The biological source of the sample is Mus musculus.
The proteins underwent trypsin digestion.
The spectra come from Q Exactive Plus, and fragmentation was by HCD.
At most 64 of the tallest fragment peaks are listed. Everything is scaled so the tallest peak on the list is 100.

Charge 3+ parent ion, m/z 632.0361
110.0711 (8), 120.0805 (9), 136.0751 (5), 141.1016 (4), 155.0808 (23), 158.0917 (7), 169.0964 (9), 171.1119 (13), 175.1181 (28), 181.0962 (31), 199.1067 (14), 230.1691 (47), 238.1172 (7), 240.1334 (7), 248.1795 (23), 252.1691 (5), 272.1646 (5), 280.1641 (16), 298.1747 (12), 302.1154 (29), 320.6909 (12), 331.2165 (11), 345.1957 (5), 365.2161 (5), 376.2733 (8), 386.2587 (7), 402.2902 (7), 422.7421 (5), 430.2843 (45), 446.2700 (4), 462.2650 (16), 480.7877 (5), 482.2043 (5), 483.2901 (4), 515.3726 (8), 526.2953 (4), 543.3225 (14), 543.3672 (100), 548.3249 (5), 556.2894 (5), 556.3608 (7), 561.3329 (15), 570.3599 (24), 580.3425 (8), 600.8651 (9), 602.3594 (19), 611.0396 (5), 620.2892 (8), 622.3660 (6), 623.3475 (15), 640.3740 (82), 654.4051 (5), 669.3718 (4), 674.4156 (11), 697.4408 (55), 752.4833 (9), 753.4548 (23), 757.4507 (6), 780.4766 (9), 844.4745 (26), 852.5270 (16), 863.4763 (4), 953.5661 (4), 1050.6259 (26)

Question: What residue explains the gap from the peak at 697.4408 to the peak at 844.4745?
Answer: Difference 147.0337, in line with methionine (M) with oxidation (residue mass 147.0354).

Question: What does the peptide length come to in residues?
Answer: It has 16 residues.

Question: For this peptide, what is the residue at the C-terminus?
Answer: R, that is, arginine.

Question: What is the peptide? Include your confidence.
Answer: [TMT6plex]-TVIPGM[Oxidation]PTVIPPGLTR, probability 99%

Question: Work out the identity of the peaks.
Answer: 543.3672 b3, 640.3740 y6, 697.4408 b5, 230.1691 intact tag, 430.2843 b2, 181.0962 PT-H2O internal, 302.1154 PGM[Oxidation] internal, 175.1181 y1, 1050.6259 y10, 844.4745 b6, 753.4548 y7, 155.0808 PG internal, 280.1641 PTV-H2O internal, 852.5270 y8, 623.3475 y6-NH3, 543.3225 y5, 199.1067 PT internal, 171.1119 GL internal, 320.6909 y6^2, 298.1747 PTV internal, 331.2165 b1, 780.4766 b6-CH4SO, 515.3726 a3, 158.0917 y1-NH3, 402.2902 a2, 622.3660 y6-H2O, 272.1646 y5^2, 365.2161 IPPG internal, 446.2700 y4, 953.5661 y9, 526.2953 y5-NH3

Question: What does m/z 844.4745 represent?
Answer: mz=844.4745; ion=b6; description=the first 6 residues (TVIPGM), charge 1+